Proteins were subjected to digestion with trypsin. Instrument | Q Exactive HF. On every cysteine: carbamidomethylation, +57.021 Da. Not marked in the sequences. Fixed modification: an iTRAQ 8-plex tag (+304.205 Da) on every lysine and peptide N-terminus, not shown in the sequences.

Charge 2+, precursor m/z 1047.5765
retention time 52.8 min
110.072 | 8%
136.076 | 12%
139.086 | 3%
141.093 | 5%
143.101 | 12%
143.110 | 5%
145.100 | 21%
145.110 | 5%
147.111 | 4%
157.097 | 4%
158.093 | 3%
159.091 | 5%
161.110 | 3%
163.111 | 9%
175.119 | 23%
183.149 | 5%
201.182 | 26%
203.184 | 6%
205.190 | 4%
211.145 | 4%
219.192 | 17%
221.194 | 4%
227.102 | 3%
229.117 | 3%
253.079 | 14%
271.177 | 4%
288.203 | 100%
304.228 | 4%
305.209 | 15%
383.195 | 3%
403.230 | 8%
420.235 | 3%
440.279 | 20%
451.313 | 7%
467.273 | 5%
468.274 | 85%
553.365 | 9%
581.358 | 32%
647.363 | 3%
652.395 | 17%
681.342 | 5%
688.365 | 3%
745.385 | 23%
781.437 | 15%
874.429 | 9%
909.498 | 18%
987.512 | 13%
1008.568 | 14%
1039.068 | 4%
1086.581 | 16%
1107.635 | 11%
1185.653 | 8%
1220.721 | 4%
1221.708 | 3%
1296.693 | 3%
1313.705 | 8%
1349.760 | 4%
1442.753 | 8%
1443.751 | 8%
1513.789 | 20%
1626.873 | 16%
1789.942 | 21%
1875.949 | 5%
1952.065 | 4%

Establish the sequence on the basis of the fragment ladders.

The neutral mass of the precursor (m/z 1047.5765, 2+) is 2093.138 Da.

The y-ion series, read from the C-terminus, with a start of 19.018 (water plus a proton):
y1 175.119: +156.101 = R
y2 288.203: +113.084 = L/I
y3 403.230: +115.027 = D
y ion 688.365: +285.135 = a gap consistent with E + R, or V + W
y ion 745.385: +57.020 = G
y ion 874.429: +129.044 = E
y ion 987.512: +113.083 = L/I
y ion 1086.581: +99.069 = V
y ion 1185.653: +99.072 = V
y ion 1313.705: +128.052 = Q
y ion 1442.753: +129.048 = E
y ion 1513.789: +71.036 = A
y ion 1626.873: +113.084 = L/I
From the final y ion to the full peptide (MH+): 467.27 = Y with the terminal +304.21

b series, read from the N-terminus, beginning at a proton (1.007):
b1 468.274: +467.267 = Y with the terminal +304.21
b2 581.358: +113.084 = L/I
b3 652.395: +71.037 = A
b4 781.437: +129.042 = E
b5 909.498: +128.061 = Q
b6 1008.568: +99.070 = V
b7 1107.635: +99.067 = V
b8 1220.721: +113.086 = L/I
b9 1349.760: +129.039 = E

From these steps alone: YLAEQVVLEG{285.135}DLR. L is written for L/I.

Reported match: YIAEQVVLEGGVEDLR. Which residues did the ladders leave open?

285.135 = GVE (calculated 285.132)
The whole peptide comes to 2093.131 Da, against 2093.138 measured.

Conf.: 99%
Identified fragments: 288.203 = y2; 468.274 = b1; 581.358 = b2; 745.385 = y7; 175.119 = y1; 1513.789 = y14; 440.279 = a1; 909.498 = b5; 652.395 = b3; 1626.873 = y15; 1086.581 = y10; 781.437 = b4; 1008.568 = b6; 987.512 = y9; 136.076 = imm Y; 1107.635 = b7; 874.429 = y8; 553.365 = a2; 1313.705 = y12; 403.230 = y3; 1185.653 = y11; 1443.751 = y13 13C; 1442.753 = y13; 1349.760 = b9; 1039.068 = precursor-NH3^2; 271.177 = y2-NH3; 1220.721 = b8; 157.097 = internal-GV; 1296.693 = y12-NH3; 158.093 = y1-NH3; 688.365 = y6; 229.117 = internal-VE